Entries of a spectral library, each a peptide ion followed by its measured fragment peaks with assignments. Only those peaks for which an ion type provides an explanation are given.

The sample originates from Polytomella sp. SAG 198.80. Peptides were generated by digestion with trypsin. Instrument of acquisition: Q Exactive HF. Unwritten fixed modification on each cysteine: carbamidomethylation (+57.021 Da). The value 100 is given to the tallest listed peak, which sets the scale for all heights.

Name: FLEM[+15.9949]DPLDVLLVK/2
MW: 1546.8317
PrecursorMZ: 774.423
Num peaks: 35
120.0807 9 imm. F
129.1022 2 y1-H2O
130.0861 1 y1-NH3
147.1124 4 y1
183.1486 1 PL-CO internal
199.1805 1 LL-CO internal
211.1434 1 PL internal
227.1751 2 LL internal
233.1642 27 a2
243.1341 2 LE internal
246.1811 5 y2
259.0737 5 EM[+15.9949]-H2O internal
261.1587 10 b2
263.0695 2 M[+15.9949]D internal
277.0858 2 EM[+15.9949] internal
326.1707 11 DPL internal
326.2408 2 VLL internal
328.1867 3 LDV internal
359.2649 7 y3
374.1007 11 EM[+15.9949]D-H2O internal
390.2004 5 b3
392.1102 3 EM[+15.9949]D internal
425.2375 11 PLDV internal
448.7957 3 y8²⁺
472.3484 14 y4
473.2086 2 M[+15.9949]DPL internal
538.3223 14 PLDVL internal
571.4145 12 y5
651.4053 28 PLDVLL internal
686.4402 15 y6
896.5793 100 y8
977.4314 9 b8
1011.6076 45 y9
1094.6479 22 y10-CH4SO
1223.6772 26 y11-CH4SO
Match probability: 0.99

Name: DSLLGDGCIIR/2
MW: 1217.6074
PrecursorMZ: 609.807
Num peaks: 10
175.1179 2 y1
201.1221 12 SL internal
203.0648 1 b2
298.1372 9 b3-H2O
316.1482 2 b3
618.3353 30 y5
733.3615 12 y6
772.3691 4 y7-H2O
790.3810 100 y7
903.4644 55 y8
Match probability: 0.99

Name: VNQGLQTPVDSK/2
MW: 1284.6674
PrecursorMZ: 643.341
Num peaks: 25
129.1024 3 y1-H2O
197.0921 3 b2-NH3
214.1184 7 b2
234.1450 12 y2
243.1088 7 NQ internal
299.1710 4 QGL internal
300.1305 3 NQG internal
312.1555 8 PVD internal
331.1609 2 y3-H2O
342.1780 3 b3
349.1715 17 y3
382.1693 7 b4-NH3
448.2386 3 y4
527.2811 18 y5-H2O
545.2930 100 y5
628.3295 10 y6-H2O
646.3395 48 y6
757.3752 43 y7-NH3
774.3965 20 y7
821.4117 10 b8-NH3
887.4858 19 y8
926.4865 15 y9-H2O
944.5038 87 y9
1055.5293 30 y10-NH3
1072.5582 8 y10
Match probability: 0.99

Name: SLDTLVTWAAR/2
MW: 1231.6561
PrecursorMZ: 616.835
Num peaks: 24
158.0923 1 y1-NH3
159.0909 4 imm. W
173.1281 19 a2
175.1184 9 y1
187.1442 2 TL-CO internal
197.1284 2 TL-H2O internal
199.0717 1 DT-H2O internal
201.1228 8 b2
213.1585 2 LV internal
215.1381 1 TL internal
217.0817 3 DT internal
246.1545 1 y2
258.1223 3 WA internal
316.1486 4 b3
317.1943 2 y3
399.1795 5 b4-H2O
417.1971 8 b4
503.2734 7 y4
587.2931 6 y5-NH3
604.3204 54 y5
703.3853 86 y6
816.4720 32 y7
917.5117 50 y8
1032.5403 100 y9
Match probability: 0.99